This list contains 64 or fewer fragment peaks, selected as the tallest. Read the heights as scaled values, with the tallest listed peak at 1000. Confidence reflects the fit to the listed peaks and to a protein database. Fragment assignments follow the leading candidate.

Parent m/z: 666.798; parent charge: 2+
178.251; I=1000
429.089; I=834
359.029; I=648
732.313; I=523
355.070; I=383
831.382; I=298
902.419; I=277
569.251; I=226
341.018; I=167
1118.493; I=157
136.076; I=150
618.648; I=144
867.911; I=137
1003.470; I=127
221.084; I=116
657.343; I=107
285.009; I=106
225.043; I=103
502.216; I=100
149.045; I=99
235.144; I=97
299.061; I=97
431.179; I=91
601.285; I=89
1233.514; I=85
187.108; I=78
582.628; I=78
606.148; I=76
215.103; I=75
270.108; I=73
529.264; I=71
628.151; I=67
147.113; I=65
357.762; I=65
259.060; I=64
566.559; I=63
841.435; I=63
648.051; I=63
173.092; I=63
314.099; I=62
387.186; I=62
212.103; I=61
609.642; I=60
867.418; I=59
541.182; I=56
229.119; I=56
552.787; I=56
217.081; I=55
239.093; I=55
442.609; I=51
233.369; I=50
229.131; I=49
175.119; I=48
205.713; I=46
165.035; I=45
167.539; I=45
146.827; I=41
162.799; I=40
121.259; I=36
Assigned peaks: 175.119: y1 +R | 569.251: y4 +YC(+57.02)A | 732.313: y5 +Y | 831.382: y6 +V | 902.419: y7 +A | 1003.470: y8 +T | 1118.493: y9 +D | 215.103: b2 +AE(+14.02) | 431.179: b4 +DT | 502.216: b5 +A | 601.285: b6 +V | 229.131: y2-NH3 | 187.108: a2 | 387.186: internal DTAV | 136.076: Y immonium
Rank 1: AE(+14.02)DTAVYYC(+57.02)AR
Est. probability: 90%
Alternatives: none found
Formula: C57H85N15O20S | Theoretical neutral mass: 1331.5816 Da | Backbone bonds with an ion: 7 of 10 | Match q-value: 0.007 | Measured neutral mass: 1331.581 Da

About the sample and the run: The sample is from Homo sapiens. Digestion was done with trypsin. Which instrument and fragmentation? Orbitrap Fusion Lumos and HCD.